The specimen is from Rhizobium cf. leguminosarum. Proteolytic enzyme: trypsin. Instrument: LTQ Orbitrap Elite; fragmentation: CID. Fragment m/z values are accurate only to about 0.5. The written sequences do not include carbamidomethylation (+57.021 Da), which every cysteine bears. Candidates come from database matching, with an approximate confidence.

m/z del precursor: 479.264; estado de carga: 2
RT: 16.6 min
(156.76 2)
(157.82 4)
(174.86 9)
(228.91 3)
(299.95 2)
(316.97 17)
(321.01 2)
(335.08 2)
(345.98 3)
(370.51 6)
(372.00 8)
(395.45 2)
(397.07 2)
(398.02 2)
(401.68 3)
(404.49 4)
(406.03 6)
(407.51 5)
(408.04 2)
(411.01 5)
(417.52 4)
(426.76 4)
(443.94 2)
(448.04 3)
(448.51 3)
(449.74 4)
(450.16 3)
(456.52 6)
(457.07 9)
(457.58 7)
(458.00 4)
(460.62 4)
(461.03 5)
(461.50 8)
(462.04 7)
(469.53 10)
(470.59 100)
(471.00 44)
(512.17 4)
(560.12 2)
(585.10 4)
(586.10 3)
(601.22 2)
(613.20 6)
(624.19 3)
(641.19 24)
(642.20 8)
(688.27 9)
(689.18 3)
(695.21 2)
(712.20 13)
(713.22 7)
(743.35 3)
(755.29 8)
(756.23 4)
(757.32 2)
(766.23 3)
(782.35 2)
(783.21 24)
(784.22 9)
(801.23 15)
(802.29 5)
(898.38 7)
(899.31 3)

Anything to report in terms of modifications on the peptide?
Modifications to report: none.

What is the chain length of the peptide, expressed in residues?
9 residues.

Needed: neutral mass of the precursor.
956.513 Da, found by subtracting 1.00728 from the m/z and multiplying the difference by 2.

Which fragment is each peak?
174.86 -> y1, 316.97 -> y3, 470.59 -> prec-H2O 2+, 471.00 -> prec-NH3 2+, 512.17 -> b5, 560.12 -> y5, 624.19 -> b6-NH3, 641.19 -> b6, 642.20 -> b6 isotope, 688.27 -> y7, 689.18 -> y7 isotope, 695.21 -> b7-NH3, 712.20 -> b7, 713.22 -> b7 isotope, 755.29 -> a8, 766.23 -> b8-NH3, 783.21 -> b8, 801.23 -> y8, 802.29 -> y8 isotope

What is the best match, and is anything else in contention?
{"RLGANEAAR": "99%"}

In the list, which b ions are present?
b5, b6, b7 and b8.

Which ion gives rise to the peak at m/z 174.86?
The peak at m/z 174.86 is y1: the last residue (R), charge 1+.

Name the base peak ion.
Ion prec-H2O 2+ is the peak at m/z 470.59: the whole peptide after loss of water.